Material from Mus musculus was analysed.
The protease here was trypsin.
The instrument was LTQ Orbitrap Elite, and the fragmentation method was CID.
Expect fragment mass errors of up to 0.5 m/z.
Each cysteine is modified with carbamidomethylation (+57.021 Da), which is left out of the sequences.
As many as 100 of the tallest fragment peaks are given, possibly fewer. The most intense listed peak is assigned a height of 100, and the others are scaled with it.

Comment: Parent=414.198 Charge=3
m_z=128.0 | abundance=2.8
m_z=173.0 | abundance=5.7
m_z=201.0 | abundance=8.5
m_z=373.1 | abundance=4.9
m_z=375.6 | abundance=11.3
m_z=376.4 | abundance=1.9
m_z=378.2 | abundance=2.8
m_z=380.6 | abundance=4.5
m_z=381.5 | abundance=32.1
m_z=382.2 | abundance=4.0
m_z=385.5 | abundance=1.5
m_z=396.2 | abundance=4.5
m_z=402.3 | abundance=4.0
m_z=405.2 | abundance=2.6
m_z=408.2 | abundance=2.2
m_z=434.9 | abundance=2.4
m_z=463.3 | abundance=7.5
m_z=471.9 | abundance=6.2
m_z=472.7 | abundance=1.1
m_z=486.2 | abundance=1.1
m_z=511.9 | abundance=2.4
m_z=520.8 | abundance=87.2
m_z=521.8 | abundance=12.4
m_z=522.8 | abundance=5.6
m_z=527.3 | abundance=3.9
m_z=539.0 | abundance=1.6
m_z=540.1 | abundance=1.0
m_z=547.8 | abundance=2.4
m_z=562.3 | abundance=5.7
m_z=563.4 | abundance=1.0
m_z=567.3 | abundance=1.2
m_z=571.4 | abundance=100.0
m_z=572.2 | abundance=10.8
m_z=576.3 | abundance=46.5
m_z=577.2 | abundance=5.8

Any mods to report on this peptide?
Yes. Mods: phosphorylation on S8.

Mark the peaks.
  378.2 y6++
  463.3 y8++ +GI
  520.8 y9++ +D
  571.4 y10++ +T
  201.0 b2 +VT
  486.2 b5 +DGI
  547.8 b10++
  471.9 y9-H3PO4++
  173.0 a2
  375.6 y10-NH3+++ or y10-H2O+++
  381.5 precursor-H3PO4+++

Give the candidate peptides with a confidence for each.
VTDGISKS[Phospho]PEK, 90%; else VTDGIS[Phospho]KSPEK, 10%

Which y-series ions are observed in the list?
y6, y8, y9 and y10.

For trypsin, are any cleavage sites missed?
1: after K7.

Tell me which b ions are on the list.
b2, b5 and b10.

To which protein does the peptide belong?
Microtubule-associated protein 2 (Map2, P20357), residues 1532 to 1542.